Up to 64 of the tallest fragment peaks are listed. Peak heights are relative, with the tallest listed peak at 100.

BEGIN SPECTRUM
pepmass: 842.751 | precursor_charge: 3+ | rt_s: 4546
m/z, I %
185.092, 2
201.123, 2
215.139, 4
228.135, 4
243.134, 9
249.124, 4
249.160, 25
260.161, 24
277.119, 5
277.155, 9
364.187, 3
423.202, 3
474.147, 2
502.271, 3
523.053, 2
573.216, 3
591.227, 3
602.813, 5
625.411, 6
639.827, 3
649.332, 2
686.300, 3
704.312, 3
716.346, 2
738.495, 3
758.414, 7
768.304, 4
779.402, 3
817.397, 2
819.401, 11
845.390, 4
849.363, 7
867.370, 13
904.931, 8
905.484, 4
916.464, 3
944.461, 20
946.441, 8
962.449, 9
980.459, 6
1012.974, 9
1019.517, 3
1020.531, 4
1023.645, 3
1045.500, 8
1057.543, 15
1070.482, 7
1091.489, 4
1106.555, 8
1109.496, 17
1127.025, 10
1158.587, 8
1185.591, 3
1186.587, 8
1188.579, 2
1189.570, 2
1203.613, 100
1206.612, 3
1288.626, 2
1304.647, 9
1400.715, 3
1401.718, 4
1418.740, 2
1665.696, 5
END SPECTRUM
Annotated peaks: PS internal 185.092; LT internal 215.139; y2-NH3 243.134; a2 249.160; y2 260.161; b2 277.155; b3 364.187; PSNFNR internal 716.346; y6 758.414; b7 768.304; b8-H2O 849.363; b8 867.370; y7 905.484; b9-H2O 962.449; b9 980.459; y8 1019.517; b10-H2O 1091.489; y9 1106.555; b10 1109.496; y10-H2O 1185.591; y10-NH3 1186.587; y10 1203.613; y11 1304.647; y12-NH3 1400.715; y12-NH3 M+1 1401.718
Top candidate: LYSSSDDVIELTPSNFNREVIQ (near certain, 99%)
Elemental formula: C110H172N28O40
Calculated monoisotopic mass: 2525.2286 Da
Intensity explained: 59%
From protein: Protein disulfide-isomerase A6 (PDIA6, Q15084)
Organism: Homo sapiens
Observed mass: 2525.231 Da
Residues the ladder does not order: L1-Y2, S4-D7, N17-V20, I21-Q22

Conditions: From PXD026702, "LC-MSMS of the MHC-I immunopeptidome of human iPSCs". The sample comes from Homo sapiens. Conditions of this sample: strain: Fibro-iPSC; material: cells; treatment: untreated; extract: MHC class I immunoprecipitation (W6/32). The samples were not digested with a protease. For these measurements the instrument was Q Exactive HF.